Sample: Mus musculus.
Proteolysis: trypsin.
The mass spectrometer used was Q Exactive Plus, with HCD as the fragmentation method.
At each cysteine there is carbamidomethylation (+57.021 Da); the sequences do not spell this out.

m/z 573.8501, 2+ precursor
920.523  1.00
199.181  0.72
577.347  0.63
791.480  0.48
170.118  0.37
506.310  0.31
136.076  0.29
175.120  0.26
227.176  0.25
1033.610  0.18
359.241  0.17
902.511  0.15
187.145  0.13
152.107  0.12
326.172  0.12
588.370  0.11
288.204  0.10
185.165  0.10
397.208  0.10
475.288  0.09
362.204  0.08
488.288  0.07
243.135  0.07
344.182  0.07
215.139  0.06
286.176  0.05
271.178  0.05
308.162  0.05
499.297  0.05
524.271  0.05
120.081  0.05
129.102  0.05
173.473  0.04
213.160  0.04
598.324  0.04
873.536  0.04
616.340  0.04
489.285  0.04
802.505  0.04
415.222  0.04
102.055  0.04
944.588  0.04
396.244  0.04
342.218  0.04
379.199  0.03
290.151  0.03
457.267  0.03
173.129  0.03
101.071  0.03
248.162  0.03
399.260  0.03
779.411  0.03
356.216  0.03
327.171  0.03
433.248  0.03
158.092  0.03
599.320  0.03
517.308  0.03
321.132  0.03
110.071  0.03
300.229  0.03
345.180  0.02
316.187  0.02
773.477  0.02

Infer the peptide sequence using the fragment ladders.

Precursor neutral mass is 1145.686 Da (m/z 573.8501, charge state 2+).

The y series goes from the C-terminus, and its starting value is water plus a proton (19.018):
y1 175.120: +156.102 = R
y2 288.204: +113.084 = L/I
y3 359.241: +71.037 = A
y4 506.310: +147.069 = F
y5 577.347: +71.037 = A
y(n) 791.480: +214.133 = a gap, perhaps L/I + T
y(n) 920.523: +129.043 = E
y(n) 1033.610: +113.087 = L/I
Interval from the last y ion to the full peptide (MH+): 113.08 = L/I

b series read N-terminus first; origin at a proton (1.007):
b2 227.176: +226.169 = tentatively L/I + L/I
b3 356.216: +129.040 = E

The steps fix LLE[214.133 Da]AFALR, where a mass stands for residues that they leave open. L is written for L/I.

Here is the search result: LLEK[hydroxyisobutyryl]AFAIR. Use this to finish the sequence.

214.133: K[hydroxyisobutyryl], 214.132 by calculation
Peptide mass: 1145.681 Da (calculated).

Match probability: 90%
Assigned peaks: {"920.523": "y7", "199.181": "a2", "577.347": "y5", "791.480": "y6", "506.310": "y4", "175.120": "y1", "227.176": "b2", "1033.610": "y8", "359.241": "y3", "902.511": "y7-H2O", "326.172": "int. EK[hydroxyisobutyryl]-H2O", "288.204": "y2", "397.208": "int. EK[hydroxyisobutyryl]A-H2O", "243.135": "int. LE", "344.182": "int. EK[hydroxyisobutyryl]", "215.139": "int. LE-CO", "286.176": "int. K[hydroxyisobutyryl]A", "271.178": "y2-NH3", "120.081": "immonium F", "489.285": "y4-NH3", "415.222": "int. EK[hydroxyisobutyryl]A", "102.055": "immonium E", "396.244": "y6²⁺", "342.218": "y3-NH3", "290.151": "int. AFA", "457.267": "int. LEK[hydroxyisobutyryl]", "356.216": "b3", "433.248": "int. K[hydroxyisobutyryl]AF", "158.092": "y1-NH3", "517.308": "y8²⁺", "316.187": "int. EK[hydroxyisobutyryl]-CO"}